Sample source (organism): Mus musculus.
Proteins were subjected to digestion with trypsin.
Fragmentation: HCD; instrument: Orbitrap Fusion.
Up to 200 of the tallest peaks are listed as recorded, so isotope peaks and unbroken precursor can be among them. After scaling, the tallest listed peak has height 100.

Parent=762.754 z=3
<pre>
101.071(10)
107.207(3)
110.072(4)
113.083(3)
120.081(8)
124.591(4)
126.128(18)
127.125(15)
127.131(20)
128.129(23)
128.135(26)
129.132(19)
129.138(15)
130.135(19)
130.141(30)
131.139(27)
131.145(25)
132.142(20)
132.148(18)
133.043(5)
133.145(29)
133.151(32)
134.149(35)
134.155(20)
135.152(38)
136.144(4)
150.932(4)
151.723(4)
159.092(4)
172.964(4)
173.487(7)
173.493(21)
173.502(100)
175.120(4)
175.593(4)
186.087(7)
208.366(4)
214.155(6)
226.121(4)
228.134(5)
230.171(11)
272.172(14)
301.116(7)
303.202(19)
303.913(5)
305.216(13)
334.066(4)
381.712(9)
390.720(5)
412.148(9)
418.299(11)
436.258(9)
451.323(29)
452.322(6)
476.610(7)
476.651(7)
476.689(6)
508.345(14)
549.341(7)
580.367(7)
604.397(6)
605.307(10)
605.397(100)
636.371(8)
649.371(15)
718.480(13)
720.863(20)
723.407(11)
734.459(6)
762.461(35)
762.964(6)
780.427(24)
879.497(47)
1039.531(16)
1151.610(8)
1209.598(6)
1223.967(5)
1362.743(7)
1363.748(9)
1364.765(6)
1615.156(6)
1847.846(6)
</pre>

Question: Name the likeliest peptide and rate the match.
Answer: {"[TMTpro]-MLSSGVC[Carbamidomethyl]TSNVQLPGK[TMTpro]": 0.99}

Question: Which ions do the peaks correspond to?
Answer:
101.071: imm(Q)
126.128: reporter ion
127.125: reporter ion
127.131: reporter ion
128.129: reporter ion
128.135: reporter ion
129.132: reporter ion
129.138: reporter ion
130.135: reporter ion
130.141: reporter ion
131.139: reporter ion
131.145: reporter ion
132.142: reporter ion
132.148: reporter ion
133.043: imm(C(cam))
133.145: reporter ion
133.151: reporter ion
134.149: reporter ion
134.155: reporter ion
135.152: reporter ion
228.134: VQ internal
303.202: y3²⁺
305.216: cleaved tag
436.258: b1
451.323: y1
452.322: y1 iso1
508.345: y2
549.341: b2
605.397: y3
636.371: b3
718.480: y4
723.407: b4
780.427: b5
879.497: b6
1039.531: b7
1209.598: b9-H2O

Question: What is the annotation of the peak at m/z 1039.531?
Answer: The signal at m/z 1039.531 corresponds to b7, namely the first 7 residues (MLSSGVC), charge 1+.

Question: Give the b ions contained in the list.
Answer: b1, b2, b3, b4, b5, b6 and b7.